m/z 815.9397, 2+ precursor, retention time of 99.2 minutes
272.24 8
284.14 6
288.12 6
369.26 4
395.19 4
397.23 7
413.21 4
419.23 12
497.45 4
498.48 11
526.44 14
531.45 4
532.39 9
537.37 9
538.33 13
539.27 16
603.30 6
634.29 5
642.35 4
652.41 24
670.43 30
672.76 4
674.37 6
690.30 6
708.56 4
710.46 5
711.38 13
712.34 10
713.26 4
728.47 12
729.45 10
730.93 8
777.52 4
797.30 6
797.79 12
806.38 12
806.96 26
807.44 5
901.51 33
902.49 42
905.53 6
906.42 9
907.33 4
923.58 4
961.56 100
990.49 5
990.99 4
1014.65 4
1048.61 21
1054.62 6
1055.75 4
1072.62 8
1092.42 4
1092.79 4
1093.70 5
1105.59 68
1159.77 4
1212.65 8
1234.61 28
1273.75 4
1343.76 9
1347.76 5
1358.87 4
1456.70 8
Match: GLLLEGSPSSSALMLR (secure, 99%)
Mass error: -6.8 ppm | Cleavages seen: 13 of 15 | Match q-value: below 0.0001 | Protein match: Methyltransferase FkbM domain-containing protein (AB1Y20_001800, A0AB34K8T5) | Taxon: Prymnesium parvum | Neutral mass: 1629.865 Da
Peaks accounted for: 284.14 b3, 288.12 y2, 369.26 a4, 397.23 b4, 419.23 y3, 498.48 a5, 526.44 b5, 532.39 y4, 603.30 y5, 642.35 a7, 652.41 b7-H2O, 670.43 b7, 674.37 y13++, 690.30 y6, 730.93 y14++, 777.52 y7, 806.96 precursor-H2O++, 923.58 b10-H2O, 961.56 y9, 1048.61 y10, 1105.59 y11, 1212.65 b13, 1234.61 y12, 1343.76 b14, 1347.76 y13, 1456.70 b15

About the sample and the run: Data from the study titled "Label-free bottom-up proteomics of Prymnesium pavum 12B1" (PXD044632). Organism: Prymnesium parvum. Recorded for this sample: strain: 12B1; material: lyophilized cell pellet; extract: tryptic peptides (urea/SDS lysate). Digestion protease: trypsin. For these measurements the instrument was Orbitrap Fusion and fragmentation was done by CID. The fragment scans are low resolution (about ±0.5 m/z).